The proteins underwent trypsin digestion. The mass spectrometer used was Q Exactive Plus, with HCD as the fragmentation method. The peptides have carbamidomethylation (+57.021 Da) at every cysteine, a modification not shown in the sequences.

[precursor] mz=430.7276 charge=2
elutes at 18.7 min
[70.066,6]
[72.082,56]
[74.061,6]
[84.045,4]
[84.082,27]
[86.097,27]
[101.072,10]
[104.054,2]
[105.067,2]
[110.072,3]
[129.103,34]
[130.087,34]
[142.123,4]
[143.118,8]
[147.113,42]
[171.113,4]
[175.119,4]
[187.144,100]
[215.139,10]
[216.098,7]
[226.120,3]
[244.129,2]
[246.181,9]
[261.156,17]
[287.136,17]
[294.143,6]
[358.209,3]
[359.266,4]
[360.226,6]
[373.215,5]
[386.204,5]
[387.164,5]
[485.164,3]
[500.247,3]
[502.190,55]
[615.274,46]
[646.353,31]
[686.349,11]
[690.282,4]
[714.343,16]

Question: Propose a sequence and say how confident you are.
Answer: DRDDIVK - 99%

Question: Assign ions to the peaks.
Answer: {"72.082": "imm V", "84.082": "imm K-NH3", "86.097": "imm L/I", "129.103": "y1-H2O", "130.087": "y1-NH3", "147.113": "y1", "246.181": "y2", "359.266": "y3", "373.215": "y6²⁺", "387.164": "b3", "485.164": "b4-NH3", "500.247": "internal-RDDI", "502.190": "b4", "615.274": "b5", "686.349": "a6", "714.343": "b6"}

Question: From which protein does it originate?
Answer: Plasma membrane calcium-transporting ATPase 1 (Atp2b1, G5E829), residues 628 to 634.

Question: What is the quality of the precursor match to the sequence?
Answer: Theoretical m/z 430.7272; mass error +0.8 ppm.